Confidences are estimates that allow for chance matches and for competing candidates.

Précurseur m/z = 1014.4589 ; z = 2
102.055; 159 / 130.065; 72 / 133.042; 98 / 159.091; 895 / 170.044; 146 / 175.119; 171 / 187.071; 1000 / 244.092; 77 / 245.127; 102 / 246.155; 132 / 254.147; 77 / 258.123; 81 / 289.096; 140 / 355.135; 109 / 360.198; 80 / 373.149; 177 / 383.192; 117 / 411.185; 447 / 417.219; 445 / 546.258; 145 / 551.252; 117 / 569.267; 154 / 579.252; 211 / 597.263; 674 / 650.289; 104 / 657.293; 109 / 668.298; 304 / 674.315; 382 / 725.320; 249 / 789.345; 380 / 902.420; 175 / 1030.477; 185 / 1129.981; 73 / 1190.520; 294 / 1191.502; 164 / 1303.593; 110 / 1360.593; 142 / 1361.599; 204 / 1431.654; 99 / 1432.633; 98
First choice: (pyro)-QLGEWAGLC(cam)QLDQEGNAR
Estimated probability: 0.99
Modifications: cyclisation to pyroglutamate on the N-terminus and carbamidomethylation on C9
Chemical formula: C85H130N26O30S
Backbone bonds with an ion: 14 of 17
Protein: 40S ribosomal protein S12 (DASC09_016530, A0AAV5QHS4)
Location: 96-113
Marked peaks: 187.071: GE internal, 159.091: immonium W, 597.263: b5, 411.185: b4, 417.219: y4, 674.315: y6, 789.345: y7, 668.298: b6, 1190.520: y10, 725.320: b7, 579.252: b5-H2O, 1030.477: y9, 373.149: GEW internal, 902.420: y8, 175.119: y1, 102.055: immonium E, 569.267: a5, 546.258: y5, 289.096: C(cam)Q internal, 246.155: y2, 383.192: a4, 1303.593: y11, 657.293: y6-NH3, 355.135: GEW-H2O internal, 650.289: b6-H2O, 1431.654: y13, 133.042: immonium C(cam), 258.123: WA internal, 360.198: y3, 254.147: a3, 244.092: DQ internal

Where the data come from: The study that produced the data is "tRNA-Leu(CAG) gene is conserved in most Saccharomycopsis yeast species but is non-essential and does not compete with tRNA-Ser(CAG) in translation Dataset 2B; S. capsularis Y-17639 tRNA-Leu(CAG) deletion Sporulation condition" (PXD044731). Biological source: Saccharomycopsis capsularis. Sample conditions: strain: NRRL Y-17639; genotype: tRNA-Leu(CAG) deletion; material: cells; treatment: sporulation condition; medium: YM agar; time: 24 days at 25 °C. For digestion, trypsin was used. Run on Q Exactive, fragmented with HCD.